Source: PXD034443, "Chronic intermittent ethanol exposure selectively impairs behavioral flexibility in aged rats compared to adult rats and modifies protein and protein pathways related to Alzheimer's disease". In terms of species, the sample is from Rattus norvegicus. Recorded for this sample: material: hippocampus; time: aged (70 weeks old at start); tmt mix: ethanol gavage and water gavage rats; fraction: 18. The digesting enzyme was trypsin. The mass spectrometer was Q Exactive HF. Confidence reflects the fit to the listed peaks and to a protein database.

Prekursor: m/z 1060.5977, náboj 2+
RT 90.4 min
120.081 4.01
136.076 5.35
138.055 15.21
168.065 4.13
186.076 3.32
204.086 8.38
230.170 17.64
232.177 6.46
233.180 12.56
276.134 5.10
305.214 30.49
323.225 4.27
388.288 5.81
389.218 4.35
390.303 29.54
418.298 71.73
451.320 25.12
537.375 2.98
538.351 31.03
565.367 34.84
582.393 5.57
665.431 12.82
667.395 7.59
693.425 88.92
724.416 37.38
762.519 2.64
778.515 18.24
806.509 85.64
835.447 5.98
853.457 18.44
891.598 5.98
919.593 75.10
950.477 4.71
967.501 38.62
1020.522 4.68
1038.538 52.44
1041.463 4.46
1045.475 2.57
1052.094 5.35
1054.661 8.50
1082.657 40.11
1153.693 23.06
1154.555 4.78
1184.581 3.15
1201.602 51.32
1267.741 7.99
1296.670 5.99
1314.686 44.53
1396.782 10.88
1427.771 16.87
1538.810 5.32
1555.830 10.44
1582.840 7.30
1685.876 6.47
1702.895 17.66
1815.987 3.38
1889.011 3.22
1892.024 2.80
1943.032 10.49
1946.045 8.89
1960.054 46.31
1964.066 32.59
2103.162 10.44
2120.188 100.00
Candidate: (tmtpro)-IFQILYANEGESK(tmtpro)
Estimated confidence: firm
Theoretical neutral mass: 2119.1811 Da; Precursor mass error: -0.1 ppm; Intensity explained: 83%; Protein's organism: Rattus norvegicus; Precursor neutral mass: 2119.181 Da; Residues the ladder does not order: none
Fragment ions: y1 = 451.320; y2 = 538.351; y3 = 667.395; y4 = 724.416; y5 = 853.457; y6 = 967.501; y7 = 1038.538; y8 = 1201.602; y9 = 1314.686; y10 = 1427.771; y11 = 1555.830; y12 = 1702.895; b1 = 418.298; b2 = 565.367; b3 = 693.425; b4 = 806.509; b5 = 919.593; b6 = 1082.657; b7 = 1153.693; b8 = 1267.741; b9 = 1396.782; b11 = 1582.840; y5-H2O = 835.447; y6-NH3 = 950.477; y7-H2O = 1020.522; y8-NH3 = 1184.581; y9-H2O = 1296.670; y11-NH3 = 1538.810; y12-NH3 = 1685.876; a1 = 390.303; a2 = 537.375; a3 = 665.431; a4 = 778.515; a5 = 891.598; a6 = 1054.661; precursor = 2120.188; int(FQ) = 276.134; int(FQI) = 389.218; imm. F = 120.081; imm. Y = 136.076; tag ion = 305.214